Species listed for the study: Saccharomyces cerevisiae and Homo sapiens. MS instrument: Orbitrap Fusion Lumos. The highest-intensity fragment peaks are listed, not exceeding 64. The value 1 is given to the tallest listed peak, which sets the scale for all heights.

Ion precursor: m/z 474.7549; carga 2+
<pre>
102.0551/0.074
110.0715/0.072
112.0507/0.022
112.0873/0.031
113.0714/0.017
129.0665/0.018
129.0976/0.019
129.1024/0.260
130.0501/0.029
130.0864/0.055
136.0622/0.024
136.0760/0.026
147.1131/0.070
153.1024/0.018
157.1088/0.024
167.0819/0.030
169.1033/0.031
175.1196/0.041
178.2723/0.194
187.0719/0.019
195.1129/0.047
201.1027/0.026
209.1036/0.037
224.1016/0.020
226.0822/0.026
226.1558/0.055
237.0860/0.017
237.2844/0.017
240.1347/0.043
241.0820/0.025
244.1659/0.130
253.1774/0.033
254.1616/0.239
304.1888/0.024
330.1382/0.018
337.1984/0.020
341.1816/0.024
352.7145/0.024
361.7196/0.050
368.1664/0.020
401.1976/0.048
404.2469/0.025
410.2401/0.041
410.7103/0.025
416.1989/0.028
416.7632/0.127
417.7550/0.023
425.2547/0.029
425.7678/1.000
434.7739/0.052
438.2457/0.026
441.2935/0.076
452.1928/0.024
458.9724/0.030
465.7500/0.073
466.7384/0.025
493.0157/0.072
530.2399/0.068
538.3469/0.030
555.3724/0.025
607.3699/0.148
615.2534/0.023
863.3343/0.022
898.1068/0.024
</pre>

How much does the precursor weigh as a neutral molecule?
The value is 947.495 Da, the product of (m/z − 1.00728) and 2.

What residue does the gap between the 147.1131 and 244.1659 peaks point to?
The gap is 97.0528, which matches proline (P), residue mass 97.0528.

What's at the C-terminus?
K, lysine.

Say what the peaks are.
112.09: imm(R-NH3), 129.10: y(1)-H2O, 130.09: y(1)-NH3, 147.11: y(1), 226.16: y(2)-H2O, 244.17: y(2), 304.19: b(6)-H3PO4++, 352.71: b(7)-H3PO4++, 410.24: y(4)-H3PO4, 425.77: precursor-H3PO4++, 441.29: b(4), 465.75: precursor-H2O++, 538.35: b(5), 607.37: b(6)-H3PO4

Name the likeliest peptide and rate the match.
RVGKPS(ph)PK (prob. 99%)

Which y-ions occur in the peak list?
y1 and y2.

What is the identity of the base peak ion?
m/z 425.7678 is assigned as precursor-H3PO4++, that is, the whole peptide after loss of phosphoric acid.

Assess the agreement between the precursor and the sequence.
A theoretical m/z of 474.7550 puts the error at -0.1 ppm.